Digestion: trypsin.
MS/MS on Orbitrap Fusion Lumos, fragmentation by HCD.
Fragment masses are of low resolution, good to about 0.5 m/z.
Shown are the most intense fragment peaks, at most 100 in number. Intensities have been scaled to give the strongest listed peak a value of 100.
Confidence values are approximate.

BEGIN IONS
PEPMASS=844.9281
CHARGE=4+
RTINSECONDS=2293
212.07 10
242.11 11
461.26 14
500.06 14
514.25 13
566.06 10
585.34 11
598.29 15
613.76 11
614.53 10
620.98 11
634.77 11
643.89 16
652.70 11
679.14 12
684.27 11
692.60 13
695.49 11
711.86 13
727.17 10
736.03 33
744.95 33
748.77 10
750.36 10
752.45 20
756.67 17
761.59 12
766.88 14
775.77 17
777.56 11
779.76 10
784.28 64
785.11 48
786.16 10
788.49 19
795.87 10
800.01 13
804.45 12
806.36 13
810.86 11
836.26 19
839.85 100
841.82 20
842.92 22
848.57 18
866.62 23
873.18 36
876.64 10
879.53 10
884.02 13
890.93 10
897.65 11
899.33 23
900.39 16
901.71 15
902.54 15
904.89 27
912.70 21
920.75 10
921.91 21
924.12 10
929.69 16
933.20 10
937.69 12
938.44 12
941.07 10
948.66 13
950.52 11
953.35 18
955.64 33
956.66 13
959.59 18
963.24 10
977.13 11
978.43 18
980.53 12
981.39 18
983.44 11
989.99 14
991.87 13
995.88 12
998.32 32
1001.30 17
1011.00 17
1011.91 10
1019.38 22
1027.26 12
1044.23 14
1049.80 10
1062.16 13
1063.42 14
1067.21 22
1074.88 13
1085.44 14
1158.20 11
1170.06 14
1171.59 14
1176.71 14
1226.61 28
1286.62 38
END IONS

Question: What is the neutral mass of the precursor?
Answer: In daltons, 3375.683, from (m/z − 1.00728) × 4.

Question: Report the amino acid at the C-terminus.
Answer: Lysine, K.

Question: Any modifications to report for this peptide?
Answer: No.

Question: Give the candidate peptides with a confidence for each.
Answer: EKLNADVEVIDLQTIQPWDEDHVVESVQK, 99%

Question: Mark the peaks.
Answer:
ion	m/z
y13 2+	784.28
y12 2+	736.03
y16 2+	955.64
b9	998.32
b11 or b21 2+	1226.61
y15 2+	904.89
b8	899.33
y17 2+	1019.38
y7	788.49
y14 2+	848.57
b8 isotope	900.39
y4	461.26

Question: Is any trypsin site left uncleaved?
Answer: 1; cleavage was missed after K2.

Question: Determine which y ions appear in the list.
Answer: y4, y7, y12, y13, y14, y15, y16 and y17.